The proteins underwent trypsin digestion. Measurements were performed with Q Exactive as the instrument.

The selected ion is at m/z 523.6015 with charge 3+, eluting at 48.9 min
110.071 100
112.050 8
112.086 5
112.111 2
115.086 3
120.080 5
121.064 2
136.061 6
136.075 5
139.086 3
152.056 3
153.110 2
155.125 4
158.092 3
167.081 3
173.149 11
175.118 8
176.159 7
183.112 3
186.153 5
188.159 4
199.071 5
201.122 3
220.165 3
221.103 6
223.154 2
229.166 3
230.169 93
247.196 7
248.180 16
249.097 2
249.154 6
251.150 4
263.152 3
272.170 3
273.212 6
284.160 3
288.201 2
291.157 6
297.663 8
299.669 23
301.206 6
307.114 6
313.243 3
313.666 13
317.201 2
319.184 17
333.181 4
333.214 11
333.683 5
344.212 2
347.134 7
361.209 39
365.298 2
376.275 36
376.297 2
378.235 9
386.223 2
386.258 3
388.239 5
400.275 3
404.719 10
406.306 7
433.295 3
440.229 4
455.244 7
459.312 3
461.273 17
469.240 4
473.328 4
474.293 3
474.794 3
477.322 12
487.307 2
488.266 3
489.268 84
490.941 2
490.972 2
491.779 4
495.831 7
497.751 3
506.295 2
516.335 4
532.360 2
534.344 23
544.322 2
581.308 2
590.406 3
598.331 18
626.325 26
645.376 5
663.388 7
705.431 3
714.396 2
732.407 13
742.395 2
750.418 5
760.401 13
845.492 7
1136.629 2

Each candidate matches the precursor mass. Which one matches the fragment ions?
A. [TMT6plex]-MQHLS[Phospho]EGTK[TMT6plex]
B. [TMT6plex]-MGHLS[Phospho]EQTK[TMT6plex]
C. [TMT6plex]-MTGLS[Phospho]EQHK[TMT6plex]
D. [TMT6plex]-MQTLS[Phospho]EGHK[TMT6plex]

Answer: A ([TMT6plex]-MQHLS[Phospho]EGTK[TMT6plex]). How many b and y ions does each candidate match? 8 for A, 3 for B, 2 for C and 3 for D.

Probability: 99%
Interpreted peaks:
imm H 110.071
internal HL-CO 223.154
intact tag 230.169
internal HL 251.150
b(3)^2+ 313.666
a(1) 333.214
b(1) 361.209
y(1) 376.275
b(5)-H3PO4^2+ 404.719
y(2)-H2O 459.312
a(2) 461.273
b(6)-H3PO4^2+ 469.240
y(2) 477.322
b(2) 489.268
precursor-H3PO4^3+ 490.941
y(7)-H3PO4^2+ 491.779
b(7)-H3PO4^2+ 497.751
y(3)-H2O 516.335
y(3) 534.344
a(3) 598.331
b(3) 626.325
y(4)-H2O 645.376
y(4) 663.388
y(5)-H3PO4 732.407
y(6)-H3PO4 845.492